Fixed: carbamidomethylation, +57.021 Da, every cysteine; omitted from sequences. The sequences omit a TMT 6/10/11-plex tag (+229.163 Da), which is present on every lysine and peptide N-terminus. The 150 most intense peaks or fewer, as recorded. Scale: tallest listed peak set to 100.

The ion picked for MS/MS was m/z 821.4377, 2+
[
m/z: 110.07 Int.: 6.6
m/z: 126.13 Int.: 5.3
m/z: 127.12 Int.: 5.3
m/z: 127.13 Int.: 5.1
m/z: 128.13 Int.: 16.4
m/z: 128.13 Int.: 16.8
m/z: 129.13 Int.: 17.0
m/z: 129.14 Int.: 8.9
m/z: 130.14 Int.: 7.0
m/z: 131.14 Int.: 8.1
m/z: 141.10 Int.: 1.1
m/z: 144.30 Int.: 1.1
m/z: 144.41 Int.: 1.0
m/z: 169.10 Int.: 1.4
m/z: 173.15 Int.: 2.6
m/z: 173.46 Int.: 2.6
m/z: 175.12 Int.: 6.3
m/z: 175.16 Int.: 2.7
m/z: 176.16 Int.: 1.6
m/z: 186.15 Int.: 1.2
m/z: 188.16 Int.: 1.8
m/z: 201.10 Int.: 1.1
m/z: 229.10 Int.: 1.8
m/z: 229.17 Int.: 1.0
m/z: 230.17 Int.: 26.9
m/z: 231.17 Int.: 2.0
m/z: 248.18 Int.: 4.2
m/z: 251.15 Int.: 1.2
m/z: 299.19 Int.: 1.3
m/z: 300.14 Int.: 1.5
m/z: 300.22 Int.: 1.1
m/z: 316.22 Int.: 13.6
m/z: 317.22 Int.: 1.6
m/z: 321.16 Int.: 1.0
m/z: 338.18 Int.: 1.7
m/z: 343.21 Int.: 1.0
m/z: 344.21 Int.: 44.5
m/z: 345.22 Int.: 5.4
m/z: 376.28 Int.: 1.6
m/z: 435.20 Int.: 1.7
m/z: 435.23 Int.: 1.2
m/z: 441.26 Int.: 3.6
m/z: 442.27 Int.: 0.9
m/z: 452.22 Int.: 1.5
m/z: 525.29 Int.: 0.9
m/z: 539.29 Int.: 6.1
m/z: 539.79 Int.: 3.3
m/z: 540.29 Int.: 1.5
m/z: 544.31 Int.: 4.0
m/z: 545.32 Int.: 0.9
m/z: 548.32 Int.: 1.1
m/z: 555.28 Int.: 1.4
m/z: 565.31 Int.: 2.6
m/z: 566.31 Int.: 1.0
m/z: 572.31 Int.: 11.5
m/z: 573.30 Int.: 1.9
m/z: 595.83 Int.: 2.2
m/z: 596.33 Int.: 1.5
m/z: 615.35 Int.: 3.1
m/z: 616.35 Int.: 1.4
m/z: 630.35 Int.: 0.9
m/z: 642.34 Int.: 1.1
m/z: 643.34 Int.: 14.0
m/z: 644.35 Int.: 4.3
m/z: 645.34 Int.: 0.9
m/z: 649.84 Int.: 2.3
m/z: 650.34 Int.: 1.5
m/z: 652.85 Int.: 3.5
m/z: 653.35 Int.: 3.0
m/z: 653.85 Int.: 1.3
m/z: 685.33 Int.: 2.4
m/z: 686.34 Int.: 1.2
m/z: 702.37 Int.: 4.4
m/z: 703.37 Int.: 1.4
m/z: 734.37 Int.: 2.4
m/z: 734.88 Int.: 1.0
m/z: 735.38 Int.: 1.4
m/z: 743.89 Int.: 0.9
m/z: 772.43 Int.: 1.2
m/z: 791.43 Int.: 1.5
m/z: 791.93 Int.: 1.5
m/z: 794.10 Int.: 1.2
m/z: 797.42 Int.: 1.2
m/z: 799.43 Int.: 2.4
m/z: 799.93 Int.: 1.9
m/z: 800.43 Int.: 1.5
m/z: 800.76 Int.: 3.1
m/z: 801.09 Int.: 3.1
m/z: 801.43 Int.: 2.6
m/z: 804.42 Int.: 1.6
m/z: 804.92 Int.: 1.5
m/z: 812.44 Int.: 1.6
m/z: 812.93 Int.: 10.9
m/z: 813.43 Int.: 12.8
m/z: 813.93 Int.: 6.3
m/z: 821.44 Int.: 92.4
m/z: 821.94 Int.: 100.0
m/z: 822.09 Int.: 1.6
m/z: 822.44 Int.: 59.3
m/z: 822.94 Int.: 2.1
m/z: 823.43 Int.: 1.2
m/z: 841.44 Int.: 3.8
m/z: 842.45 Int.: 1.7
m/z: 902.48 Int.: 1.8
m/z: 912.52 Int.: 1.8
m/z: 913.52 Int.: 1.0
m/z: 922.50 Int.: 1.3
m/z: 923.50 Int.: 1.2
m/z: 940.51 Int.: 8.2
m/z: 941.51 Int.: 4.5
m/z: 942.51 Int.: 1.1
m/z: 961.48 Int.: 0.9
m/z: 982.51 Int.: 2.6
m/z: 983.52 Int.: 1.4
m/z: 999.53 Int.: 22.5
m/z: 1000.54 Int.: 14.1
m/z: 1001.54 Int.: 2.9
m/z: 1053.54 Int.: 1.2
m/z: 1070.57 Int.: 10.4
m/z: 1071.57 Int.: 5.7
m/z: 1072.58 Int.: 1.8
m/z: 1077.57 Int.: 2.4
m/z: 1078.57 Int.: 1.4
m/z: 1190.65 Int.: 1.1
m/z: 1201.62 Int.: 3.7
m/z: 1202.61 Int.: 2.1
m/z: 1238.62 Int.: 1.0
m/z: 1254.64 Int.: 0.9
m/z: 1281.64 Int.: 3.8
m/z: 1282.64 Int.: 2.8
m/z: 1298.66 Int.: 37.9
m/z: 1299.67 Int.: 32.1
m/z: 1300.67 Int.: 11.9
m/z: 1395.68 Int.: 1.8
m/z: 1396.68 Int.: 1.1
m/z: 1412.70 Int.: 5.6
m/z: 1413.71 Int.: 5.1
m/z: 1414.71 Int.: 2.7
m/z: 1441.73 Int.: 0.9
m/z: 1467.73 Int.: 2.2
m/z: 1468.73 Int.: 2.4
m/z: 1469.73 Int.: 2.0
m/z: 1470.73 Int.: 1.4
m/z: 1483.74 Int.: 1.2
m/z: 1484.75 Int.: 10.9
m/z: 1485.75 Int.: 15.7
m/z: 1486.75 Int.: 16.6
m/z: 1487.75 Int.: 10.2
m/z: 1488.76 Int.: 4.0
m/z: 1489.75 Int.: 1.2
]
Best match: NPMAPTVHLNYR
Estimated confidence: 0.99
Calculated mass: 1640.8660 Da
Share of listed intensity explained: 84%
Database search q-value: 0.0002
Measured neutral mass: 1640.861 Da
Fragment assignments: 821.94 [precursor^2 13C], 821.44 [precursor^2], 822.44 [precursor^2 13C2], 344.21 [b1], 1298.66 [y11], 1299.67 [y11 13C], 230.17 [whole tag], 999.53 [y8], 129.13 [reporter ion], 128.13 [reporter ion], 128.13 [reporter ion], 1000.54 [y8 13C], 643.34 [b4], 316.22 [a1], 813.43 [precursor-NH3^2 13C], 1300.67 [y11 13C2], 572.31 [b3], 812.93 [precursor-NH3^2], 1070.57 [y9], 129.14 [reporter ion], 940.51 [b7], 131.14 [reporter ion], 130.14 [reporter ion], 110.07 [imm. H], 175.12 [y1], 813.93 [precursor-NH3^2 13C2], 539.29 [b8^2], 1071.57 [y9 13C], 345.22 [b1 13C], 126.13 [reporter ion], 127.12 [reporter ion], 127.13 [reporter ion], 941.51 [b7 13C], 702.37 [y5], 644.35 [b4 13C], 544.31 [a3], 841.44 [b6], 1281.64 [y11-NH3], 1201.62 [y10], 441.26 [b2], 652.85 [b10^2], 539.79 [b8^2 13C], 615.35 [a4], 653.35 [b10^2 13C], 1001.54 [y8 13C2], 1282.64 [y11-NH3 13C], 982.51 [y8-NH3], 565.31 [y4], 801.43 [y6], 1077.57 [b8], 685.33 [y5-NH3], 649.84 [y11^2], 595.83 [b9^2], 1202.61 [y10 13C], 822.94 [precursor^2 13C3], 231.17 [whole tag 13C], 573.30 [b3 13C], 902.48 [y7], 229.10 [int. PM], 912.52 [a7], 1072.58 [y9 13C2], 842.45 [b6 13C], 338.18 [y2], 435.20 [y3-NH3], 812.44 [precursor-H2O^2], 317.22 [a1 13C], 452.22 [y3], 300.14 [int. PMA], 596.33 [b9^2 13C], 650.34 [y11^2 13C], 540.29 [b8^2 13C2], 1078.57 [b8 13C], 616.35 [a4 13C], 703.37 [y5 13C], 983.52 [y8-NH3 13C], 169.10 [int. AP], 555.28 [b3-NH3], 922.50 [b7-H2O], 653.85 [b10^2 13C2], 923.50 [b7-H2O 13C], 823.43 [b6-H2O], 1053.54 [y9-NH3], 435.23 [int. PTVH], 251.15 [int. HL], 548.32 [int. PTVHL], 141.10 [int. AP-CO], 942.51 [b7 13C2], 1190.65 [b9], 201.10 [int. PM-CO], 913.52 [a7 13C], 321.16 [y2-NH3], 566.31 [y4 13C], 442.27 [b2 13C], 545.32 [a3 13C]

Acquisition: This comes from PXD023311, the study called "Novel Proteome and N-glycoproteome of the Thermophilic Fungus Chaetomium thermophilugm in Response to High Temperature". Organism of origin: Thermochaetoides thermophila. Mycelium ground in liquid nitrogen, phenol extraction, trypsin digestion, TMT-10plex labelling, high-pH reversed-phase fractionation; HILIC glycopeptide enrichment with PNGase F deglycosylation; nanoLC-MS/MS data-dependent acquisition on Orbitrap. Sample conditions: strain: CGMCC 3.17990; material: mycelium; medium: CCM medium; time: 3 days growth; temperature: 30, 50 and 55 °C mixed in one TMT set; fraction: 9. Proteolytic enzyme: trypsin. Instrument: Q Exactive Plus, HCD.